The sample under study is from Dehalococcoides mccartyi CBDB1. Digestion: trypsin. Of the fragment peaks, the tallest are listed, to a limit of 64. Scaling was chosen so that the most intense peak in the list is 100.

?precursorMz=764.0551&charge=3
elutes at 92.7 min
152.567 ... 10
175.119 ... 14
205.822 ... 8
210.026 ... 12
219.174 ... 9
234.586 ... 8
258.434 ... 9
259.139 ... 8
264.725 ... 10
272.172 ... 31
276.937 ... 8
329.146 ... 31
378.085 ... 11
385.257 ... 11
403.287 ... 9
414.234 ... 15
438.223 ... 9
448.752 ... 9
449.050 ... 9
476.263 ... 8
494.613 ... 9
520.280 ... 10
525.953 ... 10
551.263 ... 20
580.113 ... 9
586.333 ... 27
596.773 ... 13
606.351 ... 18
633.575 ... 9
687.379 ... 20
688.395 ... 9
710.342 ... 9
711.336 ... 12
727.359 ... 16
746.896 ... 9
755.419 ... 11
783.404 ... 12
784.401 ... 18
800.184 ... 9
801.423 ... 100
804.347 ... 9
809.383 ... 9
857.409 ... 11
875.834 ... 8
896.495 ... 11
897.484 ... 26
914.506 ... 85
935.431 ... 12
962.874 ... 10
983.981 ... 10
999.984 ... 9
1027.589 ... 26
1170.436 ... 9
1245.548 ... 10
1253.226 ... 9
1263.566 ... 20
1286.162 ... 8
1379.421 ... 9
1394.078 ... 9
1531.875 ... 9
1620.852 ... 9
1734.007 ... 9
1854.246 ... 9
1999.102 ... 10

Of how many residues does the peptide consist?
21 residues.

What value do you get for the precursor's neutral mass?
2289.143 Da. Working: subtract the proton mass 1.00728 from the m/z, then multiply by 3.

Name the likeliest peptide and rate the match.
VDNIGDLFSC[Carbamidomethyl]AAILNTSNLPR [0.99]

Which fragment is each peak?
175.119 [y1]; 272.172 [y2]; 329.146 [b3]; 385.257 [y3]; 448.752 [y8-H2O^2+]; 586.333 [y5]; 687.379 [y6]; 710.342 [b7-NH3]; 727.359 [b7]; 783.404 [y7-H2O]; 784.401 [y7-NH3]; 801.423 [y7]; 857.409 [b8-NH3]; 896.495 [y8-H2O]; 897.484 [y8-NH3]; 914.506 [y8]; 1027.589 [y9]; 1245.548 [b12-H2O]; 1263.566 [b12]

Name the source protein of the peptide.
Acetyl-CoA synthetase (cbdbA1077, A0A916KMQ7), residues 278 to 298.

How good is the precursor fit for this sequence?
theoretical_mz=764.0547; error=+0.5 ppm.

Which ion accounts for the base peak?
The peak at m/z 801.423 belongs to y7, i.e. the last 7 residues (NTSNLPR), charge 1+.